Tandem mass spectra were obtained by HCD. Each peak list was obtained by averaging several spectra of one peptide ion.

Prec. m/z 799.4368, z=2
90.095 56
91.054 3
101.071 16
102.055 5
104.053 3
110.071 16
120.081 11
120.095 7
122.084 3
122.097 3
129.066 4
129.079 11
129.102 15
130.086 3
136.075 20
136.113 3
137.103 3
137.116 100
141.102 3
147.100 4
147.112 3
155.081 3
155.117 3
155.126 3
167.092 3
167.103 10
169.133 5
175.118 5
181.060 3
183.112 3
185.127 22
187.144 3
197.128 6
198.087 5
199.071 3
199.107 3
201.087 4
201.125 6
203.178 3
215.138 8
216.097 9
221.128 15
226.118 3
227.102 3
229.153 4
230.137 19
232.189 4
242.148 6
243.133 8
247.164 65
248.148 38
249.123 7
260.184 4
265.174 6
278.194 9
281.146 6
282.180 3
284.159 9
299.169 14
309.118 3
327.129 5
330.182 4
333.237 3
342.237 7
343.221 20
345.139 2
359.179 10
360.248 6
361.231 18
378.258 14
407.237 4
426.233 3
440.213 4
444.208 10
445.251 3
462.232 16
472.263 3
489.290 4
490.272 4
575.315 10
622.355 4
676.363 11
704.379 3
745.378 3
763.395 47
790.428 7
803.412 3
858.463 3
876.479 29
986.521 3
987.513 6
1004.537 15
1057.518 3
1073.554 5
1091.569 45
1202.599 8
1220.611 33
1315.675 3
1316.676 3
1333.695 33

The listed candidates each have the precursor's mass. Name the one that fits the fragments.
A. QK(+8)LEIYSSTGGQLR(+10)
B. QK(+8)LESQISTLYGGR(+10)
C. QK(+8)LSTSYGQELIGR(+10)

Chosen: B (QK(+8)LESQISTLYGGR(+10)). Matched b and y ions by option: 6 for A, 14 for B and 6 for C.

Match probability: 99%
Marked peaks:
- y1 +R(+10), 185.127
- y2 +G, 242.148
- y3 +G, 299.169
- y4 +Y, 462.232
- y5 +L, 575.315
- y6 +T, 676.363
- y7 +S, 763.395
- y8 +I, 876.479
- y9 +Q, 1004.537
- y10 +S, 1091.569
- y11 +E, 1220.611
- y12 +L, 1333.695
- b2 +QK(+8), 265.174
- b3 +L, 378.258
- y7-H2O, 745.378
- y8-H2O, 858.463
- y9-H2O, 986.521
- y9-NH3, 987.513
- y10-H2O, 1073.554
- y11-H2O, 1202.599
- y12-H2O, 1315.675
- y12-NH3, 1316.676
- b2-H2O, 247.164
- b2-NH3, 248.148
- b3-H2O, 360.248
- b3-NH3, 361.231
- b4-H2O, 489.290
- b4-NH3, 490.272
- b6-H2O, 704.379
- a1, 101.071
- precursor-H2O(2+), 790.428
- int IS-H2O, 183.112
- int TL-CO, 187.144
- int TL-H2O, 197.128
- int SQ-H2O, 198.087
- int IS, 201.125
- int TL, 215.138
- int SQ, 216.097
- int LE, 243.133
- int ESQ-H2O, 327.129
- int ESQ, 345.139
- imm. E, 102.055
- imm. Y, 136.075